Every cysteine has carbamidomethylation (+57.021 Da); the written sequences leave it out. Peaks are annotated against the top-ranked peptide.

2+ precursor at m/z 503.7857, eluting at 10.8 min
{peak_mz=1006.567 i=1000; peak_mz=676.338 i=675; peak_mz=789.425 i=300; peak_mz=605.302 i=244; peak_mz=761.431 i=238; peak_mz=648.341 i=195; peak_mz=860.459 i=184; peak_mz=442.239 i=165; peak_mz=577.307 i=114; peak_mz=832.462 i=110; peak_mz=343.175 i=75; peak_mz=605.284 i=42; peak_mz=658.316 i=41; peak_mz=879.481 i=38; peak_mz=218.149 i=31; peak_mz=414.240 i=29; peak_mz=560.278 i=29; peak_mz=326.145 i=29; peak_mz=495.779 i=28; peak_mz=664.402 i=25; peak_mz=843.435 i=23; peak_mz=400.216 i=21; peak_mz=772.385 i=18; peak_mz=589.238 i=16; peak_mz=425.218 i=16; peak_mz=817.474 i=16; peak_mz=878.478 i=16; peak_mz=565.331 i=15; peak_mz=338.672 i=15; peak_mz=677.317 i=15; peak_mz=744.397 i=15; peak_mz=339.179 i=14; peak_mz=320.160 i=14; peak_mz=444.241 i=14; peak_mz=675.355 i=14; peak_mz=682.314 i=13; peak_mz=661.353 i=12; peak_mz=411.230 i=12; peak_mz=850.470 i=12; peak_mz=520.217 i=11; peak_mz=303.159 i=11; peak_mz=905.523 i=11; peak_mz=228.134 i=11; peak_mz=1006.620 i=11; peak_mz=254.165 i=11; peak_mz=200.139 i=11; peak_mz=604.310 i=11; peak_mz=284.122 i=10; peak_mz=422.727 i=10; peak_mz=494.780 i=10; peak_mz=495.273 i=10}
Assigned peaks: y2 = 218.149, y5 = 565.331, y6 = 664.402, y8 = 850.470, b3 = 343.175, b4 = 442.239, b5 = 605.302, b5²⁺ = 303.159, b6 = 676.338, b6²⁺ = 338.672, b7 = 789.425, b8 = 860.459, y2-H2O = 200.139, y7-H2O = 761.431, y8-H2O = 832.462, b3-NH3 = 326.145, b4-NH3 = 425.218, b7-NH3 = 772.385, b8-NH3 = 843.435, a5 = 577.307, a6 = 648.341, parent-H2O²⁺ = 494.780, parent-NH3²⁺ = 495.273, parent = 1006.567
Sequence: RADVYALAK (near certain, 99%)
Modifications: none
Monoisotopic mass: 1005.5607 Da
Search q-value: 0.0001
From protein: Serine/threonine protein kinase (Amuc_0078, B2ULD4)
Protein positions: 212-220
Organism: Akkermansia muciniphila

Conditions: Sample: Akkermansia muciniphila ATCC BAA-835. Recorded for this sample: strain: ATCC BAA-835; treatment: monoculture; medium: BHI base medium; material: cell pellet; time: 24 h. For digestion, trypsin was used. Instrument used: timsTOF Pro.